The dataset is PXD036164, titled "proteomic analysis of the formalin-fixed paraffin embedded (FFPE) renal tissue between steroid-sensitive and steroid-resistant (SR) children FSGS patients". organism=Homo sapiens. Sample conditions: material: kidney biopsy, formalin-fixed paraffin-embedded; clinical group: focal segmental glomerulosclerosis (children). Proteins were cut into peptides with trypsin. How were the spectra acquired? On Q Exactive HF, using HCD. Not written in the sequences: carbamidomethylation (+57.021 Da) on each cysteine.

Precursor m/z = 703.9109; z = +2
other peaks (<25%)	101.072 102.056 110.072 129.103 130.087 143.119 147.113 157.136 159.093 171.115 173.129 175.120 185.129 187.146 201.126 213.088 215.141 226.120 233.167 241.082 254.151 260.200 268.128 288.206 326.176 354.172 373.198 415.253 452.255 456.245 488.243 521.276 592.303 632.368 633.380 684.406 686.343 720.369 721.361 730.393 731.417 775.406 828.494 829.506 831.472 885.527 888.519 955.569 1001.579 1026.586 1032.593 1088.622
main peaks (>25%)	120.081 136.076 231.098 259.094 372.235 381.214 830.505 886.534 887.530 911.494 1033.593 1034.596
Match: AN(-nh3)VIASALAQIPQK
Estimated probability: 35%
Other candidates: none
Measured neutral mass: 1405.807 Da
Peaks accounted for: {"147.113": "y1", "684.406": "y6", "955.569": "y9", "1026.586": "y10", "268.128": "b3", "381.214": "b4", "452.255": "b5", "129.103": "y1-H2O", "130.087": "y1-NH3", "521.276": "b6-H2O", "592.303": "b7-H2O", "101.072": "imm(Q)"}